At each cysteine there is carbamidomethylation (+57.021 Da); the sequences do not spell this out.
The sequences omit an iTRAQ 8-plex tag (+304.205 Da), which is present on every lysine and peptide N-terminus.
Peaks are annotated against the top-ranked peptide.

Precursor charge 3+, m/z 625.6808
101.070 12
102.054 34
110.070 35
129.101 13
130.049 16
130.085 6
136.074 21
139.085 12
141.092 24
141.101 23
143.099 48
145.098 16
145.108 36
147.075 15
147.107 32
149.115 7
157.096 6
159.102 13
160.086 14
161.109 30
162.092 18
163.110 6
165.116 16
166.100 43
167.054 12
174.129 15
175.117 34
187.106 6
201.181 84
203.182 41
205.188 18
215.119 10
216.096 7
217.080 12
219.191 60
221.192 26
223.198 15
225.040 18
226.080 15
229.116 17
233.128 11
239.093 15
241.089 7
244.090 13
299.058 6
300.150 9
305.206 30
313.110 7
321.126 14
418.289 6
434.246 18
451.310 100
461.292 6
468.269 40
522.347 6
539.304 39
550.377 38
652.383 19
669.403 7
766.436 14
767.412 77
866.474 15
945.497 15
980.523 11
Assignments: y1 +K 451.310, y2 +V 550.377, b1 +Y 468.269, b2 +A 539.304, b3 +L 652.383, b4 +D 767.412, b5 +V 866.474, b6 +N 980.523, int ALD 300.150, imm(E) 102.054, imm(Y) 136.074, cleaved tag 305.206
Rank 1: YALDVNESEVK - almost certain, 99%
Elemental formula: C69[13C]14H135N19[15N]2O27
Monoisotopic mass: 1874.0247 Da
Matched intensity: 31%
Cleavages seen: 8 of 10
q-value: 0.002
Protein's organism: Drosophila melanogaster
Stretches of unproven order: E7-E9

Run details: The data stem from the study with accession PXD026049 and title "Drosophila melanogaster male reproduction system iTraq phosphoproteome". The sample derives from Drosophila melanogaster. Male reproductive systems (testis, accessory gland, ejaculatory duct and bulb) dissected; proteins extracted, digested, iTRAQ-labelled, phosphopeptides enriched with TiO2; LC-MS/MS on Q Exactive HF. Recorded for this sample: material: male reproductive system (testis, accessory gland, ejaculatory duct, ejaculatory bulb); extract: TiO2 phosphopeptide enrichment; mixed conditions: Wolbachia wMel-infected and uninfected males, 3 replicates each. The protease here was trypsin. Acquired on Q Exactive HF with HCD.